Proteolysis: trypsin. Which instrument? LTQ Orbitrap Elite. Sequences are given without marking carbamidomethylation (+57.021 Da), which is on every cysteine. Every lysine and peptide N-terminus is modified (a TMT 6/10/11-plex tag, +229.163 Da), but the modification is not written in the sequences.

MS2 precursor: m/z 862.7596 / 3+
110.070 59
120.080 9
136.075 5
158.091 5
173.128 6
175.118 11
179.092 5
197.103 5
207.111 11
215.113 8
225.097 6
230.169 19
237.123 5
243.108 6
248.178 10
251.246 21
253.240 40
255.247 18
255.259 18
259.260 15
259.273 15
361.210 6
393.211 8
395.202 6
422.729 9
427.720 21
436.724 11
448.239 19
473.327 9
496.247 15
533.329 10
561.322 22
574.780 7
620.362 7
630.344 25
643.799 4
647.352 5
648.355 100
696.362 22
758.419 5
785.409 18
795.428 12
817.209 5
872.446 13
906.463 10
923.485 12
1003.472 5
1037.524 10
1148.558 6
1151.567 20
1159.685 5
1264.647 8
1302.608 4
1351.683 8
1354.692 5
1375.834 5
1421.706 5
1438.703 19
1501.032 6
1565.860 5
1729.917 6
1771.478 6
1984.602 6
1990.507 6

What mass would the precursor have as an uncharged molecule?
2585.257 Da, from (m/z − 1.00728) × 3.

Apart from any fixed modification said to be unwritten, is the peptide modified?
No, none to report.

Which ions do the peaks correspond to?
mz,ion
175.12,y1
395.20,y3
496.25,y4
696.36,y6
795.43,y7
923.49,y8
1037.52,y9
1151.57,y10
1264.65,y11
1351.68,y12
1438.70,y13
361.21,b1
448.24,b2
561.32,b3
648.36,b4
785.41,b5
393.21,b5 2+
872.45,b6
436.72,b6 2+
1148.56,b8
574.78,b8 2+
158.09,y1-NH3
215.11,y2-NH3
906.46,y8-NH3
1421.71,y13-NH3
630.34,b4-H2O
427.72,b6-H2O 2+
533.33,a3
620.36,a4
197.10,internal SH-CO
225.10,internal SH
243.11,internal NQ
110.07,H immonium
120.08,F immonium
136.08,Y immonium
230.17,tag ion

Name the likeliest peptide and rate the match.
- MSLSHSFESSLNNQVSLTYGR (high, 99%)